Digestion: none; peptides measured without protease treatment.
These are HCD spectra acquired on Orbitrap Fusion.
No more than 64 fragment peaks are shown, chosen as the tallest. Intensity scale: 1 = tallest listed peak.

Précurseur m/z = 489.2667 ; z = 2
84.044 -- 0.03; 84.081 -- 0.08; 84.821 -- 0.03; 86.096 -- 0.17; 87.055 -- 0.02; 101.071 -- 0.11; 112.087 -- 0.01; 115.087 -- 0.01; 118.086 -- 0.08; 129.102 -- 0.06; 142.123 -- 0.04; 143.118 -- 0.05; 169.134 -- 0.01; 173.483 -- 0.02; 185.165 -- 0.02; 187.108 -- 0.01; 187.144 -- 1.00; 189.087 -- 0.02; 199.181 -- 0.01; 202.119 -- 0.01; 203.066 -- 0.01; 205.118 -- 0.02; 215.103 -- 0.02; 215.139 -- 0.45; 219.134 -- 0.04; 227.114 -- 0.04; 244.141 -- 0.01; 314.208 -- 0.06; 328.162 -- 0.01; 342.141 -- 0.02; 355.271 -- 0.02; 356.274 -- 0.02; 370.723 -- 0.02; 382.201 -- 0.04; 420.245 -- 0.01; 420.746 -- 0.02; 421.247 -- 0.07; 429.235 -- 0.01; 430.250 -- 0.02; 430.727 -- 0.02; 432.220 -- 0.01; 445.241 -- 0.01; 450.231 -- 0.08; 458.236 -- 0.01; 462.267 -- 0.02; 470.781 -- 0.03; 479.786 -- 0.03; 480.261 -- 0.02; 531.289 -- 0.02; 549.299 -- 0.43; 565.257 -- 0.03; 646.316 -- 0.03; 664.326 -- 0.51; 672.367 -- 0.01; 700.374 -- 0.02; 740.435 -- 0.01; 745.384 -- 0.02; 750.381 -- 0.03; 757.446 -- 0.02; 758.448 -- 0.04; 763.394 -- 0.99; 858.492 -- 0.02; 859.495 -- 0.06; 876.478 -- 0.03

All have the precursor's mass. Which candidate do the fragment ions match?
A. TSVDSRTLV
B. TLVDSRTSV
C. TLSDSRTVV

Chosen: B (TLVDSRTSV).

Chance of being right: 99%
Matched peaks:
187.144: a(2)
763.394: y(7)
664.326: y(6)
215.139: b(2)
549.299: y(5)
86.096: imm L/I
118.086: y(1)
314.208: b(3)
382.201: y(7)++
646.316: y(6)-H2O
876.478: y(8)
430.727: b(8)++
531.289: y(5)-H2O
745.384: y(7)-H2O
215.103: internal VD
189.087: internal TS
205.118: y(2)
462.267: y(4)
480.261: parent-H2O++
244.141: internal SR
429.235: b(4)
187.108: y(2)-H2O
458.236: internal VDSR
112.087: imm R-NH3
432.220: internal SRTS
203.066: internal DS
445.241: y(4)-NH3
672.367: b(6)